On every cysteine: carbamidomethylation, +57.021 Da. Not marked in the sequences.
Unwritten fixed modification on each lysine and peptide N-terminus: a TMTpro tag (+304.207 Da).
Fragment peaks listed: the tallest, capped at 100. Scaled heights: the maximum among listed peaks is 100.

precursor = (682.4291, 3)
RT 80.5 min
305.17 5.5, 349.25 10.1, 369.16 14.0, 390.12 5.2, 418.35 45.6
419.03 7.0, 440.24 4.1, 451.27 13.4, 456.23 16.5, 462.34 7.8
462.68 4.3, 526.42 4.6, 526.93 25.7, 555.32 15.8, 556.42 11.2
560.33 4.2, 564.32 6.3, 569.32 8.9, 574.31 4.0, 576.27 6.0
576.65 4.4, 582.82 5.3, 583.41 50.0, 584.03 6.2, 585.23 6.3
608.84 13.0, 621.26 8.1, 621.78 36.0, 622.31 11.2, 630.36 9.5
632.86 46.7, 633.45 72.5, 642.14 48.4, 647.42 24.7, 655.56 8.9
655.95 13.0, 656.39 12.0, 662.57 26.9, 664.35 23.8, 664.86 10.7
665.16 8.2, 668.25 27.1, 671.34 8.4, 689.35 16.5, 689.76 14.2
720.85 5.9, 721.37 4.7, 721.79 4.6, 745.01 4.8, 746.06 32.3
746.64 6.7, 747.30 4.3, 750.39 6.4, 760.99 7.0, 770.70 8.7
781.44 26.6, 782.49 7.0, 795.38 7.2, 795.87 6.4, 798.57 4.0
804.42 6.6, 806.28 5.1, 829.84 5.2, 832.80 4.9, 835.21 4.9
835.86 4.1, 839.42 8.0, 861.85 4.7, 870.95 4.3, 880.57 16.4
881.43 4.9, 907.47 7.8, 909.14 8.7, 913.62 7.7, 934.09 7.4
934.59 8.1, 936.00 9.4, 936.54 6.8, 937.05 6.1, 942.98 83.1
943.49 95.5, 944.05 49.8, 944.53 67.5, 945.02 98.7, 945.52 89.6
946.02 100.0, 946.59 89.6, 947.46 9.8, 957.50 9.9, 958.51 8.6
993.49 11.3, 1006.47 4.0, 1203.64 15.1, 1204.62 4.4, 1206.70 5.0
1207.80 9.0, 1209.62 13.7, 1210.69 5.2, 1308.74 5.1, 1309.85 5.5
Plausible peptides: {"KVSEIVLLVSHGR": 0.99}
Intensity explained: 21%
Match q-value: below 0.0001
Protein's organism: Streptomyces formicae
Annotation:
b5²⁺: 583.41
b6²⁺: 632.86
b8²⁺: 746.06
y6: 668.25
y7: 781.44
b4²⁺: 526.93
y4: 456.23
b7²⁺: 689.35
y8: 880.57
y5: 555.32
y3: 369.16
y11: 1209.62
y9: 993.49
b12²⁺: 936.00
b10²⁺: 839.42
b11²⁺: 907.47
b3²⁺: 462.34
y7 iso1: 782.49
y11 iso1: 1210.69
y12: 1308.74
y8 iso1: 881.43

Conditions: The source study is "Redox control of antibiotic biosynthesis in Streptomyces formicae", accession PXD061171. The sample derives from Streptomyces formicae. Conditions of this sample: material: whole-cell biomass; medium: SFM agar; time: 5 days growth. Proteins were proteolysed with trypsin. Spectra from Orbitrap Eclipse, fragmentation method CID. The fragment scans are low resolution (about ±0.5 m/z).